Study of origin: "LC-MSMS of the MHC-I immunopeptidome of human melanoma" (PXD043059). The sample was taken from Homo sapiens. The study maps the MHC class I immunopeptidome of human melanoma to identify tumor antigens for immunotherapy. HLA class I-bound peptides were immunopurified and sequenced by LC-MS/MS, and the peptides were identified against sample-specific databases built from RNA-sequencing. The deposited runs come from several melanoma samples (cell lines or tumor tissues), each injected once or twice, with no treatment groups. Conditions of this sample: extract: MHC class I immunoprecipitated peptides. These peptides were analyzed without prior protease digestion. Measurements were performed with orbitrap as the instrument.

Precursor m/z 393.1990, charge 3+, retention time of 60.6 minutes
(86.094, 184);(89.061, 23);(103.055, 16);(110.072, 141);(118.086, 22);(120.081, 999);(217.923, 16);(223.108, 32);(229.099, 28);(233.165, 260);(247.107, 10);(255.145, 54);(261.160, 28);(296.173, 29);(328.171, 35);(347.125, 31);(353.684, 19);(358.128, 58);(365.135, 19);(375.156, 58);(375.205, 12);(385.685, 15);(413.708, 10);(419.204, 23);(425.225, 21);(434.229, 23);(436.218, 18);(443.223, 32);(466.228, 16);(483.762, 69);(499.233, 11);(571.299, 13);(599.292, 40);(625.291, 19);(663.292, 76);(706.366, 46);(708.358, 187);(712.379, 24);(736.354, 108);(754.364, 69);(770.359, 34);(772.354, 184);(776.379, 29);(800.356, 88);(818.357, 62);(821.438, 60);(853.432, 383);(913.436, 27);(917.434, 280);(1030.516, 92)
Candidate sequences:
1. FLFDRPM[Oxidation]HV (99%)
Theoretical neutral mass: 1176.5750 Da
Matched intensity: 60%
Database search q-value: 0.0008
Taxon: Homo sapiens
Order taken from the database: P6-M7
Marked peaks: 110.072 -> imm. H, 118.086 -> y1, 120.081 -> imm. F, 233.165 -> a2, 255.145 -> y2, 261.160 -> b2, 296.173 -> y5-CH4SO++, 328.171 -> y5++, 353.684 -> y6-CH4SO++, 385.685 -> y6++, 419.204 -> internal FDR, 499.233 -> y4, 706.366 -> y6-CH4SO, 770.359 -> y6, 853.432 -> y7-CH4SO, 917.434 -> y7, 1030.516 -> y8